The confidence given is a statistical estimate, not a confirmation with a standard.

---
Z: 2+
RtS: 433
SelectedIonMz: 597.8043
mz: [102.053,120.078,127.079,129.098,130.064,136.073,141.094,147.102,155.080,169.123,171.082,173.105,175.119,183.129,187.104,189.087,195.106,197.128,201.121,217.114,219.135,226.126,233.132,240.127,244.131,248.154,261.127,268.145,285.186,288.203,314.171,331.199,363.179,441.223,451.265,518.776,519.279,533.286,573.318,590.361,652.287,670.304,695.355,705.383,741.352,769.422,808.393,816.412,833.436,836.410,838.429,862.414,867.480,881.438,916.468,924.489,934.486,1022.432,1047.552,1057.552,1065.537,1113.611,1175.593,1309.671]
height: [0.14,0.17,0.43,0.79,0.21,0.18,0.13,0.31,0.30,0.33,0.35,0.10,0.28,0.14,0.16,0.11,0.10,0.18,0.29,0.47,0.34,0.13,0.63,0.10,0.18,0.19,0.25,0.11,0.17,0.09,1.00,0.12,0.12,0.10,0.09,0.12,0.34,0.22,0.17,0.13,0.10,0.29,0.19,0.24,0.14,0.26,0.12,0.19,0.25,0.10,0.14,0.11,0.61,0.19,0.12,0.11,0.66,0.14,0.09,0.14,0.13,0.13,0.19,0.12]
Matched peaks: 590.361 is y5, 705.383 is y6, 833.436 is y7, 934.486 is y8, 1047.552 is y9, 261.127 is b2, 573.318 is y5-NH3, 816.412 is y7-NH3, 916.468 is y8-H2O, 197.128 is b2-CH4SO, 233.132 is a2
Best candidate: M(ox)LTQDTLQTK
Confidence: 99%
Theoretical neutral mass: 1193.5962 Da; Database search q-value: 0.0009; Observed mass: 1193.594 Da

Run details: The proteins underwent trypsin digestion.